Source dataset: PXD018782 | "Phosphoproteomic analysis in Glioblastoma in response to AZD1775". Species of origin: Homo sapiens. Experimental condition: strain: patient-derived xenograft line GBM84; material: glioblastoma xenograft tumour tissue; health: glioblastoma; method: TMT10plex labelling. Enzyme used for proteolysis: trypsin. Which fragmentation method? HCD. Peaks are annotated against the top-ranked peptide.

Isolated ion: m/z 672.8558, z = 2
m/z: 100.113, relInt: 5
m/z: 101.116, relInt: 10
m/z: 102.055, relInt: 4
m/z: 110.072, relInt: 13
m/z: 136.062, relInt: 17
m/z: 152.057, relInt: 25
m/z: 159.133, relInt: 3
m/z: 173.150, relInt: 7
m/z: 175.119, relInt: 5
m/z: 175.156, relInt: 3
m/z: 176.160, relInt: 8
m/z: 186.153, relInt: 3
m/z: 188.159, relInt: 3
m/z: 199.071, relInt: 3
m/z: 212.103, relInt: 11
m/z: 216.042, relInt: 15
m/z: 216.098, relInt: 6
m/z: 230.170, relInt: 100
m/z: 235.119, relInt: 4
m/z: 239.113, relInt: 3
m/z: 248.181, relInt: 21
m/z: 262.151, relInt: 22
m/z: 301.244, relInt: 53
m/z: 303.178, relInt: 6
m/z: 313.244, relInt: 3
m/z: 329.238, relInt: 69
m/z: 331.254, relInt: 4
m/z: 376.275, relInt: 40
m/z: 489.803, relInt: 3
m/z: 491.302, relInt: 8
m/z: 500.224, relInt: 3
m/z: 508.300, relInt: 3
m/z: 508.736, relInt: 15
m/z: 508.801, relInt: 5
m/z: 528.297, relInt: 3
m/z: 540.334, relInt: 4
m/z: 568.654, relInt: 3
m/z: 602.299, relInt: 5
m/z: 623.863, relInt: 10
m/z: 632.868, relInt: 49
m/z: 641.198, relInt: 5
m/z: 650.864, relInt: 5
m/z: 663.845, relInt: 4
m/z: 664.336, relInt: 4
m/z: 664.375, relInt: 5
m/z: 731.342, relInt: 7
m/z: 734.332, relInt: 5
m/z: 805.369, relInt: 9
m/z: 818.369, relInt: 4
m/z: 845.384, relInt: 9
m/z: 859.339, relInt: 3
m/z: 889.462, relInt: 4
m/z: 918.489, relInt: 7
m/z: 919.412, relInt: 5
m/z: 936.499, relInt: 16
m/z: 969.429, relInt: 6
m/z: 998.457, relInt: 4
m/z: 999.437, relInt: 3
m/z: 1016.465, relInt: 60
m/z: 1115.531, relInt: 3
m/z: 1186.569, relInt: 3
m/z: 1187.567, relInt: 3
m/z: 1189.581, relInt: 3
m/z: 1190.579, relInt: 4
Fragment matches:
internal-PN 212.103
immonium Y(ph) 216.042
whole tag 230.170
a1 301.244
b1 329.238
y1 376.275
y2 491.302
y6-NH3 2+ 500.224
y6 2+ 508.736
b3 540.334
prec-H3PO4 2+ 623.863
internal-PNAY[Phospho]D 641.198
prec-H2O 2+ 663.845
prec-NH3 2+ 664.336
y3 734.332
y4 805.369
y5 919.412
b6 969.429
y6-H2O 998.457
y6-NH3 999.437
y6 1016.465
Peptide candidates: {"[TMT6plex]-VPNAY[Phospho]DK[TMT6plex]": "very strong, 99%"}
Matched intensity: 57%
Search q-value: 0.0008
From protein: Adapter molecule crk (CRK, P46108)